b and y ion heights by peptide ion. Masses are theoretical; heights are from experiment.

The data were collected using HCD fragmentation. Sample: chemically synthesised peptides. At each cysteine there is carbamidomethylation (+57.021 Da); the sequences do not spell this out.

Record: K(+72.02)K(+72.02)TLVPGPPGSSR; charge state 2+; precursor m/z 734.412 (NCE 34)
175.119 37 y1
262.151 7 y2
349.183 4 y3
377.696 10 y8^2+
401.239 170 b2
502.287 147 b3
503.257 11 y5
600.310 34 y6
615.371 75 b4
657.331 37 y7
714.440 30 b5
754.384 999 y8
853.453 116 y9
966.537 81 y10
1067.584 257 y11
1267.700 26 y12

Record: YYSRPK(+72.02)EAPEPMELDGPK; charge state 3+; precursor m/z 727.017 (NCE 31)
147.113 42 y1
244.166 49 y2
301.187 384 y3
327.134 114 b2
395.194 5 y7^2+
414.166 11 b3
416.214 92 y4
434.222 49 b6^2+
443.721 513 y8^2+
498.743 91 b7^2+
508.242 13 y9^2+
529.298 111 y5
534.261 280 b8^2+
556.768 95 y10^2+
570.267 86 b4
582.788 39 b9^2+
592.287 19 y11^2+
647.309 22 b10^2+
658.341 177 y6
667.320 10 b5
695.836 3 b11^2+
756.866 4 y13^2+
789.381 112 y7
805.393 36 y14^2+
867.436 55 b6
883.443 8 y15^2+
886.434 999 y8
926.959 139 y16^2+
996.479 293 b7
1008.491 91 y17^2+
1015.477 91 y9
1067.516 536 b8
1112.529 340 y10
1183.566 13 y11
1293.611 170 b10
1312.609 10 y12
1512.725 2 y13
1521.704 3 b12
1609.778 4 y14

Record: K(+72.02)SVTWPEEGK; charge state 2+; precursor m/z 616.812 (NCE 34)
147.113 757 y1
204.134 107 y2
288.155 271 b2
387.224 187 b3
559.272 999 y5
745.352 168 y6
846.399 243 y7
945.468 190 y8
1032.500 230 y9

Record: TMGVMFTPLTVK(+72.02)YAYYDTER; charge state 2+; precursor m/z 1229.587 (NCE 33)
175.119 162 y1
233.095 268 b2
290.117 501 b3
304.162 27 y2
389.185 161 b4
405.209 388 y3
520.226 115 b5
520.236 115 y4
667.294 18 b6
683.299 103 y5
768.342 25 b7
845.920 22 y13^2+
846.363 127 y6
896.444 17 y14^2+
917.400 194 y7
1080.463 254 y8
1280.579 327 y9
1379.648 166 y10
1480.695 226 y11
1593.780 73 y12
1690.832 999 y13
1791.880 190 y14
1938.938 121 b16
1938.948 121 y15

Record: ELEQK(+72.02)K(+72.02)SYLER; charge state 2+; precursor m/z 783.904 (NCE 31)
175.119 363 y1
243.134 194 b2
304.162 222 y2
372.177 75 b3
417.246 220 y3
434.232 10 y6^2+
500.235 58 b4
534.290 103 y7^2+
580.309 256 y4
598.320 37 y8^2+
632.327 3 b9^2+
667.341 999 y5
700.351 68 b5
719.383 16 y10^2+
867.457 634 y6
987.499 13 b7
1067.573 368 y7
1150.563 1 b8
1195.632 189 y8
1263.647 2 b9
1324.674 179 y9

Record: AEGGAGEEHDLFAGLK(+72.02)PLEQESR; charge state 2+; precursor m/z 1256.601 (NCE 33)
175.119 35 y1
258.108 38 b3
315.130 465 b4
386.167 999 b5
443.188 392 b6
572.231 700 b7